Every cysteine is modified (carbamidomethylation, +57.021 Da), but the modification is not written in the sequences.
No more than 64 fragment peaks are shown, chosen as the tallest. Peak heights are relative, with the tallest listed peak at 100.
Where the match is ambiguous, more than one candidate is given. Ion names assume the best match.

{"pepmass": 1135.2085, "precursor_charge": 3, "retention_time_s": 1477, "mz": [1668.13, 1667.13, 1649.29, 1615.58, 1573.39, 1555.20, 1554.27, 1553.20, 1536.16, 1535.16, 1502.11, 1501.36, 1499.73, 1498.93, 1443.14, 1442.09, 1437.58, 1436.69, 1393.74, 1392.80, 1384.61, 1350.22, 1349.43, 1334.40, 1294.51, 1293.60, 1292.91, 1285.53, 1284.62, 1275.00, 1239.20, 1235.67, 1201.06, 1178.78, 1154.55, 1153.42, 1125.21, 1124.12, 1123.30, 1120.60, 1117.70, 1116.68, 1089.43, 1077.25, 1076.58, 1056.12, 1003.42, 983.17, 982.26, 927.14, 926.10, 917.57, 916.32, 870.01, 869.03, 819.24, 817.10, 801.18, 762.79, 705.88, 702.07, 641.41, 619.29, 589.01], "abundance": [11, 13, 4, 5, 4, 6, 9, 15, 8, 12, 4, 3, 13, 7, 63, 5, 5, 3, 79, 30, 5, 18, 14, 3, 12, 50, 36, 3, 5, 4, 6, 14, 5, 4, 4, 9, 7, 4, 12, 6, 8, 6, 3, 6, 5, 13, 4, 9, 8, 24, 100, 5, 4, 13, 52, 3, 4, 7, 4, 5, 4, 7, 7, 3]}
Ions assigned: 1153.42 -> y10+, 641.41 -> y11++ +K, 705.88 -> y12++ +E, 762.79 -> y13++ +N, 869.03 -> y15++ +PD, 926.10 -> y16++ +N, 982.26 -> y17++ +I, 1056.12 -> y18++ +F, 1120.60 -> y19++ +E, 1235.67 -> y21++ +DD, 1292.91 -> y22++ +D, 1349.43 -> y23++ +I, 1443.14 -> y25++ +VS, 1667.13 -> y29++, 619.29 -> b6+, 819.24 -> b8+ +SI, 1239.20 -> b22++, 916.32 -> b9-H2O+, 1392.80 -> y24++ or y12-H2O+, 1154.55 -> y10+ iso1
Best candidate: ASTFIVSIDDDEFINPDNEKPEPEAVENLR
ID confidence: confident
Modifications: none
Calculated monoisotopic mass: 3402.6103 Da
Precursor error: -2.0 ppm
Intensity explained: 48%
Bonds covered: 16 of 29

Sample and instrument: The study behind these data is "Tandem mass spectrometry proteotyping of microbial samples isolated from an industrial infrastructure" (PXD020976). Protease used: trypsin. Mass spectrometer used: LTQ Orbitrap. Fragment m/z values are accurate only to about 0.5.